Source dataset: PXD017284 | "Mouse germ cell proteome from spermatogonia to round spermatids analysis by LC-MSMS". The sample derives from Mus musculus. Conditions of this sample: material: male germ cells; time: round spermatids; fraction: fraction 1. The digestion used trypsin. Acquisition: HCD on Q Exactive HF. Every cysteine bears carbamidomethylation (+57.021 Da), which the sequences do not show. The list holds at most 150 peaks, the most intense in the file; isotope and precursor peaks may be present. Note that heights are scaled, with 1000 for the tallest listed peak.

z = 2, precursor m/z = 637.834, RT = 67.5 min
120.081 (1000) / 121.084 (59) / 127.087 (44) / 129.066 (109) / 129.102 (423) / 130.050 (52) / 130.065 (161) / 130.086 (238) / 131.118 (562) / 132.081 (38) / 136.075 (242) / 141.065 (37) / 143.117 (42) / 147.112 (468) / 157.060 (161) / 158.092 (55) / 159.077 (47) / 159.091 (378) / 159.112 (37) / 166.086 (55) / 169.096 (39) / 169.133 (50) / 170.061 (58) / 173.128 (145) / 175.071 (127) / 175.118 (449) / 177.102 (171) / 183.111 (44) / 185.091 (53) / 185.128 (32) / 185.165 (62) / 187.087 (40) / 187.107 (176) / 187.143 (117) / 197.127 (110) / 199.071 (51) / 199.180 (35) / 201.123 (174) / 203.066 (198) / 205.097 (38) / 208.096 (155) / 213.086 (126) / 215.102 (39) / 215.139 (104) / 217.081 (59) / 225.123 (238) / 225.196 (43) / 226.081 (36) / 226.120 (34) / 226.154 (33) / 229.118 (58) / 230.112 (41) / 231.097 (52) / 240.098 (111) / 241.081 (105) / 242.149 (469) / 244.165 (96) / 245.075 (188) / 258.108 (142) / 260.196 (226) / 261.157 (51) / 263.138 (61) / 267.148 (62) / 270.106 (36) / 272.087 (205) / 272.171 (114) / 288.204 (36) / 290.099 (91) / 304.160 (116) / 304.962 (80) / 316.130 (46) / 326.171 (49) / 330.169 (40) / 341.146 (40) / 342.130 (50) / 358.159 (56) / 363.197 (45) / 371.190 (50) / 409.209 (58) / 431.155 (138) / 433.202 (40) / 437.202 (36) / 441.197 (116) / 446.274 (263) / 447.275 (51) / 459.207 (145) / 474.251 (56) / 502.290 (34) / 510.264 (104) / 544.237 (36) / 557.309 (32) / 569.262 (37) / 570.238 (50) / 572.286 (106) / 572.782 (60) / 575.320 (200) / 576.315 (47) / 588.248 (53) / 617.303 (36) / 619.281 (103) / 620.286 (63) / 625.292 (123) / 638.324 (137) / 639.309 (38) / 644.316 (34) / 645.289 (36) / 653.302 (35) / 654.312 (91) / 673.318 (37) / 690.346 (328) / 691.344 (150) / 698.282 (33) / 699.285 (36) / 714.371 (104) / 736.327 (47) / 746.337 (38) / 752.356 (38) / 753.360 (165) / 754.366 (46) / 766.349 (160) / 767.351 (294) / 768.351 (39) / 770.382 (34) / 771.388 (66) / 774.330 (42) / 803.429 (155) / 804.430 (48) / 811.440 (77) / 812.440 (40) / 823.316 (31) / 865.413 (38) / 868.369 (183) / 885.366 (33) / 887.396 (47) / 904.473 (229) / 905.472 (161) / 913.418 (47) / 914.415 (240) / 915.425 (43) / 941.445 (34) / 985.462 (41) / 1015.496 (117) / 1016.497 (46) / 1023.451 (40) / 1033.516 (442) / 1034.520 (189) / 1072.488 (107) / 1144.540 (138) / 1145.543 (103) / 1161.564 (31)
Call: IQETIDEWLK
Probability correct: 0.99
Modifications: none
Elemental formula: C58H91N13O19
Organism: Mus musculus
Residues the ladder does not order: none
Marked peaks:
y_1-H2O	129.102
y_1-NH3	130.086
y_1	147.112
imm W	159.091
b_2-NH3	225.123
b_2	242.149
y_2	260.196
internal IDE	358.159
b_3	371.190
internal DEW	431.155
y_3	446.274
y_3 isotope	447.275
internal ETID	459.207
internal IDEW	544.237
y_4-H2O	557.309
y_9-H2O++	572.286
y_4	575.320
y_5-NH3	673.318
y_5	690.346
y_5 isotope	691.344
y_6	803.429
y_6 isotope	804.430
y_7	904.473
y_7 isotope	905.472
y_8-H2O	1015.496
y_8-H2O isotope	1016.497
y_8	1033.516
y_8 isotope	1034.520
y_9-NH3	1144.540
y_9-NH3 isotope	1145.543
y_9	1161.564